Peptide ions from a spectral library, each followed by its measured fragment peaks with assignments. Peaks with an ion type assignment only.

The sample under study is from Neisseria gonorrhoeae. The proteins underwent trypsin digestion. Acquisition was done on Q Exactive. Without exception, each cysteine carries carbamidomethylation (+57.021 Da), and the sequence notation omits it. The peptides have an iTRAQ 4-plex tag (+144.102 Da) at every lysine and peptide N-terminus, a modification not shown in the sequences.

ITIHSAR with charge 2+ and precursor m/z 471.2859
110.072 / 31 H immonium
145.109 / 28 whole tag
158.092 / 6 y1-17
175.119 / 27 y1
225.098 / 15 int HS
230.199 / 9 a1
246.156 / 4 y2
251.150 / 6 int IH
258.193 / 8 b1
316.161 / 5 y3-17
333.188 / 12 y3
341.231 / 6 b2-18
352.197 / 9 int TIH
359.242 / 11 b2
439.230 / 4 int TIHS
453.220 / 18 y4-17
454.316 / 5 b3-18
583.333 / 22 y5
609.382 / 9 b4
666.368 / 5 y6-18
667.356 / 6 y6-17
678.409 / 10 b5-18
684.378 / 100 y6
696.415 / 7 b5
Match confidence: very high

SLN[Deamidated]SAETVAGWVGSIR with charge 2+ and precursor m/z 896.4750
145.108 / 20 whole tag
159.092 / 11 W immonium
175.119 / 18 y1
204.146 / 8 a1
232.141 / 20 b1
345.226 / 9 b2
432.256 / 7 y4
460.254 / 44 b3
547.285 / 6 b4
774.419 / 9 y7
845.464 / 13 y8
1045.582 / 10 y10
1174.619 / 6 y11
1245.657 / 16 y12
1332.690 / 100 y13
1429.716 / 6 y14-18
1447.719 / 38 y14
1560.809 / 19 y15
1791.935 / 77 p
Match confidence: very high